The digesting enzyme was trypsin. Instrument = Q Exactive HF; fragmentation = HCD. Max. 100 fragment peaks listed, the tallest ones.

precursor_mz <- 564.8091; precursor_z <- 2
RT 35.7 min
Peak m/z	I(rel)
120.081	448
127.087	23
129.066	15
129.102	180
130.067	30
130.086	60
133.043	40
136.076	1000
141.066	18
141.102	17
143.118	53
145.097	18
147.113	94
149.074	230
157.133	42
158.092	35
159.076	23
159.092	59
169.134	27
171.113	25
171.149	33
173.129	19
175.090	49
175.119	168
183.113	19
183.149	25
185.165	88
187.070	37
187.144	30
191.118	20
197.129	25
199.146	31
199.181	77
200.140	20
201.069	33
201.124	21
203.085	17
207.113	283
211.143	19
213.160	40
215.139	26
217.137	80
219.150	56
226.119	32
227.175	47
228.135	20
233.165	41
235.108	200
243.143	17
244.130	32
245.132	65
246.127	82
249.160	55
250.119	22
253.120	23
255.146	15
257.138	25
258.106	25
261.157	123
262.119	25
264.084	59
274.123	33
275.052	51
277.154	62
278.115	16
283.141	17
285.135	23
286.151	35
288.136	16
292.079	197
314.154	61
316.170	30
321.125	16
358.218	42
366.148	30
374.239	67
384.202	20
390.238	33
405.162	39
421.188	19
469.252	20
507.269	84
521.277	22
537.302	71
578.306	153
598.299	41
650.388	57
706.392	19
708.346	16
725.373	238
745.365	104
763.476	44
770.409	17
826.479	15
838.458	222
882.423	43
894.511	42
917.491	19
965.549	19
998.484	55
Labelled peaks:
| m/z | ion |
|---|---|
| 147.113 | y1 +K |
| 261.157 | y2 +N |
| 374.239 | y3 +L |
| 537.302 | y4 +Y |
| 650.388 | y5 +L |
| 763.476 | y6 +L |
| 894.511 | y7 +M |
| 965.549 | y8 +A |
| 235.108 | b2 +YA |
| 366.148 | b3 +M |
| 129.102 | y1-H2O |
| 130.086 | y1-NH3 |
| 243.143 | y2-H2O |
| 244.130 | y2-NH3 |
| 207.113 | a2 |
| 316.170 | internal-AML |
| 358.218 | internal-MLL |
| 390.238 | internal-LLY |
| 521.277 | internal-MLLY |
| 136.076 | immonium Y |
Putative IDs:
* YAMLLYLNK - 99%
Modifications: none; Chemical formula: C54H85N11O13S; Theoretical neutral mass: 1127.6049 Da; Cleavages seen: 8 of 8; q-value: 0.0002; Precursor neutral mass: 1127.604 Da; Stretches of unproven order: none